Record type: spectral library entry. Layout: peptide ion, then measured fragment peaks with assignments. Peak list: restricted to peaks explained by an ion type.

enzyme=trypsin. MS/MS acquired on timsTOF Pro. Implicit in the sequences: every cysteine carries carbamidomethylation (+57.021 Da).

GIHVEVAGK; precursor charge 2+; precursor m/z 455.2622
237.1372 15 int HV
275.1742 30 y3
280.1772 4 a3
290.1633 23 b3-H2O
300.1584 2 int EVA
308.1731 57 b3
328.1883 9 int VEV
348.1673 26 int HVE-H2O
350.2166 3 int IHV
356.2326 4 y4-H2O
366.1781 40 int HVE
374.2407 29 y4
379.2459 11 a4
399.2258 5 int VEVA
407.2406 35 b4
465.2453 38 int HVEV
479.2605 5 int IHVE
485.2714 15 y5-H2O
503.2833 52 y5
508.2888 20 a5
518.2724 4 b5-H2O
536.2829 94 b5
584.3392 4 y6-H2O
602.3519 73 y6
607.3566 16 a6
617.3422 6 b6-H2O
635.3523 33 b6
678.3962 2 a7
706.3892 8 b7
721.4004 5 y7-H2O
739.4127 100 y7
763.4093 5 b8
909.5124 12 precursor
P(correct): 0.99